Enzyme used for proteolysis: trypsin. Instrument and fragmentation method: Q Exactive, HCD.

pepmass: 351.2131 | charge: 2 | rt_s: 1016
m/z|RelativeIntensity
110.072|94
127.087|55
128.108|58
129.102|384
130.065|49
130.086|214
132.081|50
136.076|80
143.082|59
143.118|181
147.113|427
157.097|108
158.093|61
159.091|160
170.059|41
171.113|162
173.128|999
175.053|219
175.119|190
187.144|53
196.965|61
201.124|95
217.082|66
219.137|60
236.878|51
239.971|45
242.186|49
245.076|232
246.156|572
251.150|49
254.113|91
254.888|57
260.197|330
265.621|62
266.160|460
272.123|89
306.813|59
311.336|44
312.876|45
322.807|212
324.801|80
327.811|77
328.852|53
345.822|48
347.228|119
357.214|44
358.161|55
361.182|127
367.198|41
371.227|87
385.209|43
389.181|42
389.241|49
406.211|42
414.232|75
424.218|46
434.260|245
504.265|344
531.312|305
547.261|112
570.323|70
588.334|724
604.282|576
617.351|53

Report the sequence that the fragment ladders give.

Neutral precursor mass: 700.412 Da, from m/z 351.2131 at charge 2+.

Beginning at water plus a proton (19.018), read the y ions from the C-terminus:
y1 147.113: +128.095 = K
y2 260.197: +113.084 = L/I
y3 347.228: +87.031 = S
y4 434.260: +87.032 = S
y5 531.312: +97.052 = P
y6 588.334: +57.022 = G
Subtract the last y ion from the whole peptide (MH+): 113.08 = L/I

Peptide: LGPSSLK | calculated mass: 700.412 Da. These steps cannot tell L from I.

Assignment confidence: confident, 99%
Annotation: 129.102: y1-H2O; 130.086: y1-NH3; 143.118: a2; 147.113: y1; 171.113: b2; 242.186: y2-H2O; 254.113: internal PSS-H2O; 260.197: y2; 266.160: y5++; 272.123: internal PSS; 347.228: y3; 385.209: internal PSSL; 424.218: b5-H2O; 434.260: y4; 531.312: y5; 570.323: y6-H2O; 588.334: y6